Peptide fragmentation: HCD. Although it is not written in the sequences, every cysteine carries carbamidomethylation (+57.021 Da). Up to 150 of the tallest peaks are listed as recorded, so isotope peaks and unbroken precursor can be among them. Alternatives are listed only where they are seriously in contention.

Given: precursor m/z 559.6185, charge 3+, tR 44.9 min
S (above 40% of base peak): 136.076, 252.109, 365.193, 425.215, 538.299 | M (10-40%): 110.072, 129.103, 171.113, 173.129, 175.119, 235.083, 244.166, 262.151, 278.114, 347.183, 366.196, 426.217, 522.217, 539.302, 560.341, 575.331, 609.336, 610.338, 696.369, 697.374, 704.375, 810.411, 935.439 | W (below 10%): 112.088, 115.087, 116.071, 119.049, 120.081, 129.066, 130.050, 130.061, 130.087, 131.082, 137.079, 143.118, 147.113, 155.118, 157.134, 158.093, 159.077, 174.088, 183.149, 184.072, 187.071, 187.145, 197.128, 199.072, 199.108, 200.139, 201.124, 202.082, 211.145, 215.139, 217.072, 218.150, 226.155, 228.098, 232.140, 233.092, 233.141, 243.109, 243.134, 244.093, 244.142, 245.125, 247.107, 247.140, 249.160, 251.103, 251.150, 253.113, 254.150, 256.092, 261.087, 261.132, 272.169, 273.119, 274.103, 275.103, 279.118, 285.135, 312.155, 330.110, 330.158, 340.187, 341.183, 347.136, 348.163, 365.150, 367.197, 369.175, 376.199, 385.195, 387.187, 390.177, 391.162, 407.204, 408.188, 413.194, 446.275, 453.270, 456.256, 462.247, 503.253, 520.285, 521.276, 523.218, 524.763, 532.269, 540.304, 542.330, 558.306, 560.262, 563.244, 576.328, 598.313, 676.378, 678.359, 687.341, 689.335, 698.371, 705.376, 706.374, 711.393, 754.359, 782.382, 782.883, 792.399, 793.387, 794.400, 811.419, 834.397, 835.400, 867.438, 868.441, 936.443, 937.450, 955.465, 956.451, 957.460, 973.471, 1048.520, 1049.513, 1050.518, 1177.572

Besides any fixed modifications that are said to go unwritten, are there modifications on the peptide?
None.

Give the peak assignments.
y1 175.119, y2 262.151, y3 425.215, y4 538.299, y5 609.336, y6 696.369, y7 810.411, y8 973.471, b2 252.109, b3 365.193, b4 462.247, b5 575.331, b6 704.375, b7 867.438, y1-NH3 158.093, y2-H2O 244.142, y2-NH3 245.125, y3-H2O 407.204, y3-NH3 408.188, y4-H2O 520.285, y4-NH3 521.276, y6-H2O 678.359, y7-H2O 792.399, y7-NH3 793.387, y8-H2O 955.465, y8-NH3 956.451, b2-NH3 235.083, b3-H2O 347.183, b3-NH3 348.163, b6-NH3 687.341, a6 676.378, internal SA-CO 131.082, internal SA 159.077, internal NS-CO 174.088, internal LP-CO 183.149, internal NS-H2O 184.072, internal NS 202.082, internal LP 211.145, internal LE-CO 215.139, internal YS-H2O 233.092, internal LE 243.134, internal YS 251.103, internal HL 251.150, internal NSA 273.119, internal YN 278.114, internal PLE 340.187, internal LPLE 453.270, internal PLEY 503.253, immonium H 110.072, immonium R-NH3 112.088, immonium Y 136.076, immonium Y M+1 137.079, b2 M+1 253.113, internal YN M+1 279.118, b3 M+1 366.196, b3 M+2 367.197, y3 M+1 426.217, y4 M+1 539.302, y4 M+2 540.304, y5 M+1 610.338, y6 M+1 697.374, y6 M+2 698.371, b6 M+1 705.376, b6 M+2 706.374, y7 M+1 811.419, b7 M+1 868.441, y8-NH3 M+1 957.460

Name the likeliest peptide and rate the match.
NHLPLEYNSALYSR
Match probability: 0.99